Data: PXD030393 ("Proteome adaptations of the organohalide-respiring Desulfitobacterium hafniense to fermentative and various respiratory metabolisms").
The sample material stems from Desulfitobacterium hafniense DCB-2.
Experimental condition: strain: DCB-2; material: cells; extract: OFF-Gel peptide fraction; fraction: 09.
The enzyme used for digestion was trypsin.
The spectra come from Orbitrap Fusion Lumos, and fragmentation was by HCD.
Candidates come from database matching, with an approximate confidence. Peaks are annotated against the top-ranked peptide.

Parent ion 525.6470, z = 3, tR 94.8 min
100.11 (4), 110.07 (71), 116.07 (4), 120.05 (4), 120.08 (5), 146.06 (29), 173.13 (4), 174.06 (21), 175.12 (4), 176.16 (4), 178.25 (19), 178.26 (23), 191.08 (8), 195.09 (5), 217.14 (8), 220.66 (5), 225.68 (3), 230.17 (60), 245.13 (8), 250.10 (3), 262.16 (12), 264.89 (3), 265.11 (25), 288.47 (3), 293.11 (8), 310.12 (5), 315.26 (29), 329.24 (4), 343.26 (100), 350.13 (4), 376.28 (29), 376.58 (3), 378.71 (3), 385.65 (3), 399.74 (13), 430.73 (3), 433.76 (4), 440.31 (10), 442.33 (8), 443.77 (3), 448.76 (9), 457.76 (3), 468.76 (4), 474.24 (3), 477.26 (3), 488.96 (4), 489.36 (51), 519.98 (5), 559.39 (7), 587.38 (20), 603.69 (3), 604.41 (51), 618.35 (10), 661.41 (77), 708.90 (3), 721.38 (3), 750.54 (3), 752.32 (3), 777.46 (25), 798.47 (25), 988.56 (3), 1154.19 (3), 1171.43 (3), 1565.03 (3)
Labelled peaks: [(343.26, "b1"), (661.41, "y4"), (110.07, "H immonium"), (230.17, "intact tag"), (489.36, "y2"), (315.26, "a1"), (376.28, "y1"), (798.47, "y5"), (777.46, "b4"), (587.38, "b3"), (399.74, "y5(2+)"), (440.31, "b2"), (448.76, "b5-18(2+)"), (217.14, "PF-28 internal"), (245.13, "PF internal"), (559.39, "a3"), (195.09, "HG internal"), (120.08, "F immonium"), (310.12, "HGD internal"), (988.56, "y6"), (457.76, "b5(2+)")]
Top hit: [TMT6plex]-LPFW[Trp->Kynurenin]HGDLK[TMT6plex] (confidence 90%)
Modifications: a TMT 6/10/11-plex tag on the N-terminus, oxidation to kynurenine on W4 and a TMT 6/10/11-plex tag on K9 | Calculated monoisotopic mass: 1573.9022 Da | Precursor mass error: +10.7 ppm | Bond coverage: 7 of 8 | Source protein: DEAD/H associated domain protein (Dhaf_1574, B8FP99) | Taxon: Desulfitobacterium hafniense | Stretches of unproven order: G6-D7